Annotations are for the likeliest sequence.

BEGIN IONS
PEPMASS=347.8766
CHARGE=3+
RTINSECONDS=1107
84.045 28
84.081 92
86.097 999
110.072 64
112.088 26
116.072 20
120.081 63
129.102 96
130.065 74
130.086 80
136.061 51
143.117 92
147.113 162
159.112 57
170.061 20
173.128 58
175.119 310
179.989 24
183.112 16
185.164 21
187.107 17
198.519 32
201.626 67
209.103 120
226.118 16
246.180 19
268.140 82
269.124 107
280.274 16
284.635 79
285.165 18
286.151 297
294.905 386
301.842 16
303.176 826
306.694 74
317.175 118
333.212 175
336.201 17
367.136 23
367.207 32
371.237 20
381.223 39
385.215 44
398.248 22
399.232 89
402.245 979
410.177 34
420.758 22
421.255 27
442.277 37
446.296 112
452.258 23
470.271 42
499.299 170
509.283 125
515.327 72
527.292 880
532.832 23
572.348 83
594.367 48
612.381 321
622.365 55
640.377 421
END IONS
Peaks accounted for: 175.119 y1, 303.176 y2, 402.245 y3, 201.626 y3(2+), 515.327 y4, 572.348 y5, 286.151 b2, 399.232 b3, 470.271 b4, 527.292 b5, 640.377 b6, 285.165 y2-H2O, 385.215 y3-NH3, 268.140 b2-H2O, 269.124 b2-NH3, 381.223 b3-H2O, 452.258 b4-H2O, 509.283 b5-H2O, 622.365 b6-H2O, 371.237 a3, 442.277 a4, 499.299 a5, 612.381 a6, 398.248 internal-RLAG, 84.045 immonium E-H2O, 86.097 immonium L/I, 112.088 immonium R-NH3
Best hit: ERLAGLVQR 0.99
Chemical formula: C44H80N16O13 | Monoisotopic mass: 1040.6091 Da | Backbone bonds with an ion: 7 of 8 | Order not fixed by the main ion series: E1-R2

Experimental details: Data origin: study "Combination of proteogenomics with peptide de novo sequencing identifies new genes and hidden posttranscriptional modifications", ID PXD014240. The sample is from Sordaria macrospora. The sample: strain: R19027 (wild type); genotype: wild type; genome: PRJNA391581; material: mycelium; time: 7 days; medium: BMM liquid medium; method: trypsin digestion, pH 8. The digesting enzyme was trypsin.